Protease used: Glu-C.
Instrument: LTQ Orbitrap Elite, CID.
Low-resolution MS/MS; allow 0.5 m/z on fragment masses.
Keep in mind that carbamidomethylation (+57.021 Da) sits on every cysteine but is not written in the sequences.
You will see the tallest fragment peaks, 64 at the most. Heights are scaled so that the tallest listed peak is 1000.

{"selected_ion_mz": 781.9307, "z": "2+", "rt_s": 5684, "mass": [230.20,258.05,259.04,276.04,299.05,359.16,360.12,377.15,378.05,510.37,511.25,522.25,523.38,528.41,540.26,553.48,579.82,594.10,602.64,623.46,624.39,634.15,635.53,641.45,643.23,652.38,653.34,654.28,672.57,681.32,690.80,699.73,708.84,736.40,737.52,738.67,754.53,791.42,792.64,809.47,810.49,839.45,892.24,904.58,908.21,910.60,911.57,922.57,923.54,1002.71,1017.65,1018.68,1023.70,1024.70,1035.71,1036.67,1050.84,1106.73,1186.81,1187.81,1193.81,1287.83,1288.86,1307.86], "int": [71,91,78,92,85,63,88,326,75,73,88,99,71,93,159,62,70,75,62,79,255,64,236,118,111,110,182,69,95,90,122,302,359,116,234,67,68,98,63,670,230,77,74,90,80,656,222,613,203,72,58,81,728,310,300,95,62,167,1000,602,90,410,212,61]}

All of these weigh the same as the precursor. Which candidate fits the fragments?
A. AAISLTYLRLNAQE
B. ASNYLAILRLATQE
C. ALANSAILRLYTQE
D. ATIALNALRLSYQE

Choice C (ALANSAILRLYTQE). Matched b and y ions: 5 for A, 7 for B, 20 for C and 4 for D.

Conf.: 99%
Peak assignments: 276.04: y2, 359.16: y3-H2O, 360.12: y3-NH3, 377.15: y3, 378.05: y3 13C, 510.37: b6-H2O, 511.25: b6-NH3, 522.25: y4-H2O, 528.41: b6, 540.26: y4, 594.10: b11++, 623.46: b7-H2O, 624.39: b7-NH3, 641.45: b7, 653.34: y5, 654.28: y5 13C, 736.40: b8-H2O, 737.52: b8-NH3, 738.67: b8-NH3 13C, 754.53: b8, 791.42: y6-H2O, 809.47: y6, 810.49: y6 13C, 904.58: y7-H2O, 910.60: b9, 911.57: b9 13C, 922.57: y7, 923.54: y7 13C, 1017.65: y8-H2O, 1018.68: y8-NH3, 1023.70: b10, 1024.70: b10 13C, 1035.71: y8, 1036.67: y8 13C, 1106.73: y9, 1186.81: b11, 1187.81: b11 13C, 1193.81: y10, 1287.83: b12, 1288.86: b12 13C, 1307.86: y11